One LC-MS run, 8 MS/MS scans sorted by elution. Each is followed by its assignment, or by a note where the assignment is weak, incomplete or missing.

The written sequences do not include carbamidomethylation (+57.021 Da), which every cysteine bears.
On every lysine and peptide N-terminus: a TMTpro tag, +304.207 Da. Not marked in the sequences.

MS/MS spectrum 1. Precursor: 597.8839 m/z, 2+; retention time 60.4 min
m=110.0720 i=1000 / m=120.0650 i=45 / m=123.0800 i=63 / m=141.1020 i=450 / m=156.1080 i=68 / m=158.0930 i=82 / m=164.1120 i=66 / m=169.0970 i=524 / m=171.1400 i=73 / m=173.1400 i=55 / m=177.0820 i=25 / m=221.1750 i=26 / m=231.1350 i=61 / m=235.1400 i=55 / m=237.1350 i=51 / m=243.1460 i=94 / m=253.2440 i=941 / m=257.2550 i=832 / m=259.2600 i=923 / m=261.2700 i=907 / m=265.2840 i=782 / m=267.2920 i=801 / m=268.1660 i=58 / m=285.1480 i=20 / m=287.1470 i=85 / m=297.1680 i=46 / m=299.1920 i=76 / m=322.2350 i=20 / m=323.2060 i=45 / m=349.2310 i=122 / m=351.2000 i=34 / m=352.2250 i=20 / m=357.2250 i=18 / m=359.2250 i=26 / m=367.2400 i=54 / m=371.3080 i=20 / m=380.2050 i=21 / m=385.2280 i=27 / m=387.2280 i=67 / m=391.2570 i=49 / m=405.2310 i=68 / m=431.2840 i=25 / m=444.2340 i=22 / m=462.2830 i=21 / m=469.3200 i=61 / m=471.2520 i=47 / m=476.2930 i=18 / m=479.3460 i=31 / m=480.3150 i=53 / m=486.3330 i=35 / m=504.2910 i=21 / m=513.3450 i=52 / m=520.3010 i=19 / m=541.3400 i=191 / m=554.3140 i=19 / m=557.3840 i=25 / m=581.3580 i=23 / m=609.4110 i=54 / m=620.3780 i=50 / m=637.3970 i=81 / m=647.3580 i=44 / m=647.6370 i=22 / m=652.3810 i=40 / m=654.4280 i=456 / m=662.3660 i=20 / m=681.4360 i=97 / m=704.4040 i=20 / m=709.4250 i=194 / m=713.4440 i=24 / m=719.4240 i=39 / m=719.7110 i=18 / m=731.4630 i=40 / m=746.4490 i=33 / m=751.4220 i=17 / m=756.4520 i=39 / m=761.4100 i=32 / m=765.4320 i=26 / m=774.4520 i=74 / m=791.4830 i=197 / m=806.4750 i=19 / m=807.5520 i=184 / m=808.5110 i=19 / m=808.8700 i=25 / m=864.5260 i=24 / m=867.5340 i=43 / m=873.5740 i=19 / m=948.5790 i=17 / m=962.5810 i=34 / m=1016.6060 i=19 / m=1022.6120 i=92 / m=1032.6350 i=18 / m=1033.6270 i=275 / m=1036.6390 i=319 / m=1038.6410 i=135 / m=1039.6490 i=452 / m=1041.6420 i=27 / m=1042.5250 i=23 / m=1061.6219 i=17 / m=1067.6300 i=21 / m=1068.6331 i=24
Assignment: VHPAVVIR
Match confidence: secure, 99%
Modifications: only the fixed ones; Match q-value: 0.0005
Peak annotations:
| m/z | ion |
|---|---|
| 486.3330 | y4 |
| 557.3840 | y5 +A |
| 654.4280 | y6 +P |
| 791.4830 | y7 +H |
| 541.3400 | b2 +VH |
| 709.4250 | b4 +PA |
| 808.5110 | b5 +V |
| 158.0930 | y1-NH3 |
| 469.3200 | y4-NH3 |
| 637.3970 | y6-NH3 |
| 774.4520 | y7-NH3 |
| 620.3780 | b3-H2O |
| 513.3450 | a2 |
| 681.4360 | a4 |
| 110.0720 | Imm-H |

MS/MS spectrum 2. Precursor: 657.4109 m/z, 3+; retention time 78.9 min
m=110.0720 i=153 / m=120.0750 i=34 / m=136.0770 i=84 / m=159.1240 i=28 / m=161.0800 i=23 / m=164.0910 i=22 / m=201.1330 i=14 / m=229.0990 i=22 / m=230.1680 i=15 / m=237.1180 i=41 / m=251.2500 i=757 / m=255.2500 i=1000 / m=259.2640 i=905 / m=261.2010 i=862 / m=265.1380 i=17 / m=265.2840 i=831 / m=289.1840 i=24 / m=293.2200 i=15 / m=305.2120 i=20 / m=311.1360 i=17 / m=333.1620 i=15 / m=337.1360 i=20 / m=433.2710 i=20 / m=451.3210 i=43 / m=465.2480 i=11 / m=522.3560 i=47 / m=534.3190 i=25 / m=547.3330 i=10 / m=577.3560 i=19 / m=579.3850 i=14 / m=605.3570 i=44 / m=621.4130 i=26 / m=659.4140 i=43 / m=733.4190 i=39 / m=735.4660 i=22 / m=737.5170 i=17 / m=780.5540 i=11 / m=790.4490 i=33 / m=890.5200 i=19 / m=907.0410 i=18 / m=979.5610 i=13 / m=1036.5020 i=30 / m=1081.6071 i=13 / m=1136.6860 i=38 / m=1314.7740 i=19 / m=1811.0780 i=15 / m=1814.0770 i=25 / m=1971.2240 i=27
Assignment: KAVNDVNGLK
Match confidence: probable, 90%
Modifications: only the fixed ones; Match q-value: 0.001
Peak annotations:
| m/z | ion |
|---|---|
| 451.3210 | y1 +K |
| 735.4660 | y4 +NGL |
| 737.5170 | b1 +K |
| 1136.6860 | b5 |
| 780.5540 | a2 |
| 305.2120 | whole tag |

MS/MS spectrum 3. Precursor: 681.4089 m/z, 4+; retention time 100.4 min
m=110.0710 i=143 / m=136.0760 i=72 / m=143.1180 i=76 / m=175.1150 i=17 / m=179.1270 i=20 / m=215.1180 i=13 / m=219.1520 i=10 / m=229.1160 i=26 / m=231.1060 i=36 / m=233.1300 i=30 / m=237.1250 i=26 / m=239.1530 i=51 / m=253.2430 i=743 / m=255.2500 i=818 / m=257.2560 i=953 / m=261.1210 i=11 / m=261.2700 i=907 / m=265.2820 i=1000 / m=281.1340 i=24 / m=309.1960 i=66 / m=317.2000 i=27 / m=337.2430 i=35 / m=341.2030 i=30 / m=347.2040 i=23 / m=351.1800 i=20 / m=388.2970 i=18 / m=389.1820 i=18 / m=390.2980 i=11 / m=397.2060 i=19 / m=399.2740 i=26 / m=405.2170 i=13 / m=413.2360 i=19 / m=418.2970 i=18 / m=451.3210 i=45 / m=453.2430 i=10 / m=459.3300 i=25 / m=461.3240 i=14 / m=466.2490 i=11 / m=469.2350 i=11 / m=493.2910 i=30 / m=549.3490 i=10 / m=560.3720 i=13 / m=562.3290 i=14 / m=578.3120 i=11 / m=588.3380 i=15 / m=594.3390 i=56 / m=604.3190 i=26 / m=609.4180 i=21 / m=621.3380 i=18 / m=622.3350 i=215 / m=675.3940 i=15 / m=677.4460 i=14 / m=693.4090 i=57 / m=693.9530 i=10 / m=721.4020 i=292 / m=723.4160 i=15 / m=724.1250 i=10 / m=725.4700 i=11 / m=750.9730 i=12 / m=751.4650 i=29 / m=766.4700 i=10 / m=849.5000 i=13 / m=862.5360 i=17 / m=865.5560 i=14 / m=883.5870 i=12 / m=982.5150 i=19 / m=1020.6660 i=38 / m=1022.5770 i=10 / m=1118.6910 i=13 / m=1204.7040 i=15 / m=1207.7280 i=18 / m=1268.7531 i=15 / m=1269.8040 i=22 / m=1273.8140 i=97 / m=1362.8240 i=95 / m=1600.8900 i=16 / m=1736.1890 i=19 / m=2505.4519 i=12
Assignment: TSEVPYAGINIGPVHKK
Match confidence: secure, 99%
Modifications: only the fixed ones; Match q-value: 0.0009
Peak annotations:
| m/z | ion |
|---|---|
| 451.3210 | y1 +K |
| 1020.6660 | y3 +HK |
| 560.3720 | y4++ +V |
| 1273.8140 | y6 +GP |
| 693.9530 | y7++ +I |
| 750.9730 | y8++ +N |
| 493.2910 | b2 +TS |
| 622.3350 | b3 +E |
| 721.4020 | b4 +V |
| 604.3190 | b3-H2O |
| 594.3390 | a3 |
| 693.4090 | a4 |
| 110.0710 | Imm-H |
| 136.0760 | Imm-Y |

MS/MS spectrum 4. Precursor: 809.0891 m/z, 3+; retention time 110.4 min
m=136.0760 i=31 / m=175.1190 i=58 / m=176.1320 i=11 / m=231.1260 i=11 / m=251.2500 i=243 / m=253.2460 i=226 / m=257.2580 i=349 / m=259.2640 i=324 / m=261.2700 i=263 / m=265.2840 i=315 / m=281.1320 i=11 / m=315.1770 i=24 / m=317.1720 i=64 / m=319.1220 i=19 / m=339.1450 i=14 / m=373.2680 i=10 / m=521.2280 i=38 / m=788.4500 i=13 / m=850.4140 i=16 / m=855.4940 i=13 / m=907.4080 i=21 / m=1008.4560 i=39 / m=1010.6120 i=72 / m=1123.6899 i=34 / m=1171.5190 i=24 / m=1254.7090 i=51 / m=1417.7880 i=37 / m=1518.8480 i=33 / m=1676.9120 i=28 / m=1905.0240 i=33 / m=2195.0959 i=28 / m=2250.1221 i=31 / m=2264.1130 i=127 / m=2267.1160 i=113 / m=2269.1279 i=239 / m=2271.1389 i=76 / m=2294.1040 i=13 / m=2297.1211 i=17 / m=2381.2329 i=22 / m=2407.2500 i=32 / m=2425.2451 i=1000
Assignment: KGTDIMYTGTIDCWR
Match confidence: probable, 90%
Modifications: only the fixed ones; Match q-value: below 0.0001
Peak annotations:
| m/z | ion |
|---|---|
| 175.1190 | y1 +R |
| 521.2280 | y3 +CW |
| 907.4080 | y7 |
| 1008.4560 | y8 +T |
| 1171.5190 | y9 +Y |
| 1010.6120 | b4 |
| 1123.6899 | b5 +I |
| 1417.7880 | b7 +MY |
| 1518.8480 | b8 +T |
| 1676.9120 | b10 +GT |
| 1905.0240 | b12 +ID |
| 2425.2451 | prec |
| 136.0760 | Imm-Y |

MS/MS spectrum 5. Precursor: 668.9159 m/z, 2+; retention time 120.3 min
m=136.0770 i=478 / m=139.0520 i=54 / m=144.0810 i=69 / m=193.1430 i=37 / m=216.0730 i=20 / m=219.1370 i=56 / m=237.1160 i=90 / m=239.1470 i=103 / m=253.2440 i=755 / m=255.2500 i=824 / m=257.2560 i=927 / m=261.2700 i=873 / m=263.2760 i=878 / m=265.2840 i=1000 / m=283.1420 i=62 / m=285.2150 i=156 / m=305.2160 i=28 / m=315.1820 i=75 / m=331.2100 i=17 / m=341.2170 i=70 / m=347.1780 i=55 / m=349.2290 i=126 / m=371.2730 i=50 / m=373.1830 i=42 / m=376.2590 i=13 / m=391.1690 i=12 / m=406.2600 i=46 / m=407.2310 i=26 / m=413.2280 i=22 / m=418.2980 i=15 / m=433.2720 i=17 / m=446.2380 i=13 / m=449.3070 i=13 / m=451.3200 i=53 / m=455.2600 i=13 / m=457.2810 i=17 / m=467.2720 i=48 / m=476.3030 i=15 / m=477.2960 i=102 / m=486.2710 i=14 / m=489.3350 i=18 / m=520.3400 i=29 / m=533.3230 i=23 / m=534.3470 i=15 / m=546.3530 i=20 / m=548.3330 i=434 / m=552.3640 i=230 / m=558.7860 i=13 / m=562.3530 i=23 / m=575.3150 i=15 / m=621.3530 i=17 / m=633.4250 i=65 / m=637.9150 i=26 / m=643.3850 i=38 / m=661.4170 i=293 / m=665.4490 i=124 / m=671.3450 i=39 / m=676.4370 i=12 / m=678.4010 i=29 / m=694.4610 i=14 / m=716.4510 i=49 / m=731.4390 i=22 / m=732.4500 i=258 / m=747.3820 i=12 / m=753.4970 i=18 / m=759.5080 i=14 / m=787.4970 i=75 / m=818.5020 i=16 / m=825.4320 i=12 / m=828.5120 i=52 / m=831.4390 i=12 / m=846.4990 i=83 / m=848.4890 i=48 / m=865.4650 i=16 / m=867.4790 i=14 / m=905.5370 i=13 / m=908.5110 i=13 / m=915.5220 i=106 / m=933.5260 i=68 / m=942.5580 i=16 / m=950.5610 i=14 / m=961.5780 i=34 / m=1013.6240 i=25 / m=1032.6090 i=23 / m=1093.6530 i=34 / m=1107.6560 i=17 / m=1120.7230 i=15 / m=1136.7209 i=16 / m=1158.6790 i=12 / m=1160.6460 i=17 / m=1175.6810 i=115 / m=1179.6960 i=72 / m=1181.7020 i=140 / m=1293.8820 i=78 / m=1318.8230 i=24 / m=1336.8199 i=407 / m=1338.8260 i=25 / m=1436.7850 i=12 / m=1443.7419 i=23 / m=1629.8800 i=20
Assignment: AIGIGAYLVR
Match confidence: uncertain, 55%
Could also be: ALGIGAYLVR [outside chance, 30%]
Mass alone cannot separate the I and L versions.
Peak annotations under the best match:
| m/z | ion |
|---|---|
| 678.4010 | y6 |
| 848.4890 | y8 +GI |
| 961.5780 | y9 +I |
| 376.2590 | b1 +A |
| 489.3350 | b2 +I |
| 546.3530 | b3 +G |
| 716.4510 | b5 +IG |
| 787.4970 | b6 +A |
| 950.5610 | b7 +Y |
| 1336.8199 | prec |
| 136.0770 | Imm-Y |
| 305.2160 | whole tag |
Likely interfering peptide: TAAIANSMNYLTK/3 at m/z 669.38, with y1 451.3200, b2 477.2960, b3 548.3330, y2 552.3640, b4 661.4170, y3 665.4490, b5 732.4500, y4 828.5120, b6 846.4990, b7 933.5260, y5 942.5580

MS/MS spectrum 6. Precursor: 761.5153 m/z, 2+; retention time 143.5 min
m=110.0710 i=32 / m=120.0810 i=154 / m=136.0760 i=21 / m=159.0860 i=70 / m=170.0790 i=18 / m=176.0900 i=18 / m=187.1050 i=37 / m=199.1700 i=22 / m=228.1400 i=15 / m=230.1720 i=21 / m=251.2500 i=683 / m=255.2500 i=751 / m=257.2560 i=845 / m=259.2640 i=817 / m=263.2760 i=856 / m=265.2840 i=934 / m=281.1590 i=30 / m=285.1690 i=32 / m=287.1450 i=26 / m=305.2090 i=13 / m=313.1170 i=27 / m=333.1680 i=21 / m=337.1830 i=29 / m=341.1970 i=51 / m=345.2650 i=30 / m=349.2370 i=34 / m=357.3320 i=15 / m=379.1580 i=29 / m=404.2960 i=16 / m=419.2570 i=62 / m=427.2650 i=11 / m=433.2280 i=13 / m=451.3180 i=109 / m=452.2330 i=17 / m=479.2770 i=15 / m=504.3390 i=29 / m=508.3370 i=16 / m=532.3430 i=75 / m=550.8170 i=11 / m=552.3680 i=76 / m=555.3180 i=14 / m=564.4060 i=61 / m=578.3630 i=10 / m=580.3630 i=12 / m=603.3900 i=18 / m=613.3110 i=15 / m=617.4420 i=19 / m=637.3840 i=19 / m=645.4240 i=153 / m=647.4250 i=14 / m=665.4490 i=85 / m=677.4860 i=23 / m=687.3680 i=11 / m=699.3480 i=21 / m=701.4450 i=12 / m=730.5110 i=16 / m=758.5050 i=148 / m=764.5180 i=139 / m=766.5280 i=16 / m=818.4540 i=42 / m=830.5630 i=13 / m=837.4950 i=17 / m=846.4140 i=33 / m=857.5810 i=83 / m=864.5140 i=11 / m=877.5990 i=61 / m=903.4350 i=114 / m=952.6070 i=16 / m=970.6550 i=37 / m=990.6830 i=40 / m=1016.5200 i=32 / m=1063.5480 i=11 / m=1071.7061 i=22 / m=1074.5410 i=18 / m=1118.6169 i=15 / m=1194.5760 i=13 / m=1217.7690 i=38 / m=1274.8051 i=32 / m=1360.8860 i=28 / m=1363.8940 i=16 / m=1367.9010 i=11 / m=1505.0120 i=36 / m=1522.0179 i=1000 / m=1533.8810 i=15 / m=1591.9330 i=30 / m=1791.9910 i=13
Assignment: NILIVLTK
Match confidence: probable, 90%
Modifications: only the fixed ones; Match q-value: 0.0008
Peak annotations:
| m/z | ion |
|---|---|
| 451.3180 | y1 +K |
| 552.3680 | y2 +T |
| 665.4490 | y3 +L |
| 764.5180 | y4 +V |
| 877.5990 | y5 +I |
| 990.6830 | y6 +L |
| 419.2570 | b1 +N |
| 532.3430 | b2 +I |
| 645.4240 | b3 +L |
| 758.5050 | b4 +I |
| 857.5810 | b5 +V |
| 970.6550 | b6 +L |
| 1071.7061 | b7 +T |
| 504.3390 | a2 |
| 730.5110 | a4 |
| 1522.0179 | prec |

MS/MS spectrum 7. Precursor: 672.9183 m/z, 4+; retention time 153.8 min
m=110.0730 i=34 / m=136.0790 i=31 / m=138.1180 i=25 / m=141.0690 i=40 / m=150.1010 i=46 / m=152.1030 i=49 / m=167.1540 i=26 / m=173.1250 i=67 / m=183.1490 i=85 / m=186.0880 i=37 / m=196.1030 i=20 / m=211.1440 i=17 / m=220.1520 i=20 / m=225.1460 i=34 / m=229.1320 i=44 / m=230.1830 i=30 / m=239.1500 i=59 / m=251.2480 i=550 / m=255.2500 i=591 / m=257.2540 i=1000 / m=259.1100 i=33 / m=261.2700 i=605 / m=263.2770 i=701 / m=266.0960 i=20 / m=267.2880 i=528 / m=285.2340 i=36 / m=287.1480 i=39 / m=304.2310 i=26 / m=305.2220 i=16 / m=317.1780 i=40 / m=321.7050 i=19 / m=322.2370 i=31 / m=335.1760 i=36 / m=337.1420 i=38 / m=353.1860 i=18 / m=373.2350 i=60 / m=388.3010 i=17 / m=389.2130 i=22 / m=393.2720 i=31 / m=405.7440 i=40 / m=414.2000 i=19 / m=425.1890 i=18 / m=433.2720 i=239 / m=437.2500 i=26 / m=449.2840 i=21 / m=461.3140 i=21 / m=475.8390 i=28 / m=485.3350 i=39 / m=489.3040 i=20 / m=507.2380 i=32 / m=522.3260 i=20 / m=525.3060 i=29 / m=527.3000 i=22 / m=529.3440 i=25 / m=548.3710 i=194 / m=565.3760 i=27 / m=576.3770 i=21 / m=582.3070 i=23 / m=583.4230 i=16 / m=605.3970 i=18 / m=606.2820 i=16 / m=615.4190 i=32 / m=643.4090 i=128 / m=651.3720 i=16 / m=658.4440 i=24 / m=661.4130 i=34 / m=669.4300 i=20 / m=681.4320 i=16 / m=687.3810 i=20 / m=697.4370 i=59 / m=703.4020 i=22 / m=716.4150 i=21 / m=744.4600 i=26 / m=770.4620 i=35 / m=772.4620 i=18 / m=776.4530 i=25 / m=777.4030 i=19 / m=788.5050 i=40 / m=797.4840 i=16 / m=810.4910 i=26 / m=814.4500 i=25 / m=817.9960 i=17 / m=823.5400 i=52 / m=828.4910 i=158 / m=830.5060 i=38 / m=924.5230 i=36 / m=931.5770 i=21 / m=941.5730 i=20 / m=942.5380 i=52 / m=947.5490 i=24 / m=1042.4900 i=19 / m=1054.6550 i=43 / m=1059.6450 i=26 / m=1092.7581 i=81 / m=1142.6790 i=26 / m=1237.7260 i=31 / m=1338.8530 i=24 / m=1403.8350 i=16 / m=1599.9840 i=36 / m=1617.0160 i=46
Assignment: QPLQGILQLGQDLKPK
Match confidence: probable, 90%
Modifications: only the fixed ones; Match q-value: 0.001
Peak annotations:
| m/z | ion |
|---|---|
| 548.3710 | y2 +PK |
| 697.4370 | y7++ |
| 433.2720 | b1 +Q |
| 643.4090 | b3 +PL |
| 828.4910 | b5 +QG |
| 941.5730 | b6 +I |
| 1054.6550 | b7 +L |
| 615.4190 | a3 |

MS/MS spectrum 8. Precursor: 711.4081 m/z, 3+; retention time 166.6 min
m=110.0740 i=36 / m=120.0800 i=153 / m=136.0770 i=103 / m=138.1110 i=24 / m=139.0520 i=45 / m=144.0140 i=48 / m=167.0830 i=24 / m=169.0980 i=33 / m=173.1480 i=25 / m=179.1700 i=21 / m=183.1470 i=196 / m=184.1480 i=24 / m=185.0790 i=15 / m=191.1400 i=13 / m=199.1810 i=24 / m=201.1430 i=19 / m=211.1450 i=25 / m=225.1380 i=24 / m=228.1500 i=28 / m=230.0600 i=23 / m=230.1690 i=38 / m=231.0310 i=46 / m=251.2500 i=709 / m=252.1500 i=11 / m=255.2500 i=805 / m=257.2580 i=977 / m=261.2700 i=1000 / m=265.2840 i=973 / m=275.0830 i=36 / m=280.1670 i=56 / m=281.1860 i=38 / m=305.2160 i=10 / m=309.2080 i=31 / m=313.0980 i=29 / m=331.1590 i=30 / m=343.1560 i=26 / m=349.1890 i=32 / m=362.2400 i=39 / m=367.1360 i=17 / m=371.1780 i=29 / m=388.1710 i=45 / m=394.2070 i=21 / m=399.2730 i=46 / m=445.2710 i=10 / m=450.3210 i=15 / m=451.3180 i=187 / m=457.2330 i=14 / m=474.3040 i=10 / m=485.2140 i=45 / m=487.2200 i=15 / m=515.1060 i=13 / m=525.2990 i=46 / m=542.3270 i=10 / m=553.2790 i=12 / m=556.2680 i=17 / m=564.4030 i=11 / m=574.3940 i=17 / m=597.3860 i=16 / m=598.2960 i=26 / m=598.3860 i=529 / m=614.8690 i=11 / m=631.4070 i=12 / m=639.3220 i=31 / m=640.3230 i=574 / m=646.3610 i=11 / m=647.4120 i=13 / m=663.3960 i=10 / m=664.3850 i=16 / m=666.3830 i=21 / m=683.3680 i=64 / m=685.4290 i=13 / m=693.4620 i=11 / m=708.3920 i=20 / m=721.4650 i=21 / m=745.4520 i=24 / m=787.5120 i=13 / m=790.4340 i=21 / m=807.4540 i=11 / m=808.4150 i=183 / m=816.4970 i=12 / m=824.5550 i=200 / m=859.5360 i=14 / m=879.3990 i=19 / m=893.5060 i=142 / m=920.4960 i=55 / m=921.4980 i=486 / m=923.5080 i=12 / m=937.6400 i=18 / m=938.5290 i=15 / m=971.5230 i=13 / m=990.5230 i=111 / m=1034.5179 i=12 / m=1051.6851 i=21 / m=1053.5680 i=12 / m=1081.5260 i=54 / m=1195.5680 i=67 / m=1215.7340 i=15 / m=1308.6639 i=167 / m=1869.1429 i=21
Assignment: GYDAPLCNLLLFK
Match confidence: secure, 99%
Modifications: only the fixed ones; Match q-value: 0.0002
Peak annotations:
| m/z | ion |
|---|---|
| 451.3180 | y1 +K |
| 598.3860 | y2 +F |
| 824.5550 | y4 +LL |
| 937.6400 | y5 +L |
| 1051.6851 | y6 +N |
| 362.2400 | b1 +G |
| 525.2990 | b2 +Y |
| 640.3230 | b3 +D |
| 808.4150 | b5 +AP |
| 921.4980 | b6 +L |
| 1081.5260 | b7 +C |
| 1195.5680 | b8 +N |
| 1308.6639 | b9 +L |
| 693.4620 | y3-H2O |
| 893.5060 | a6 |
| 485.2140 | internal PLCN |
| 120.0800 | Imm-F |
| 136.0770 | Imm-Y |
| 305.2160 | whole tag |

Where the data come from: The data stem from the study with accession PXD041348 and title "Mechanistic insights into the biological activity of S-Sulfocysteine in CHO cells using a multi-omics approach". Sample from Cricetulus griseus. Conditions of this sample: run type: fraction series; strain: CHO-K1 GS; material: cells; extract: tryptic peptides, high pH reversed-phase fraction; fraction: fraction 4. The proteins were cleaved with trypsin. Source instrument: timsTOF Pro.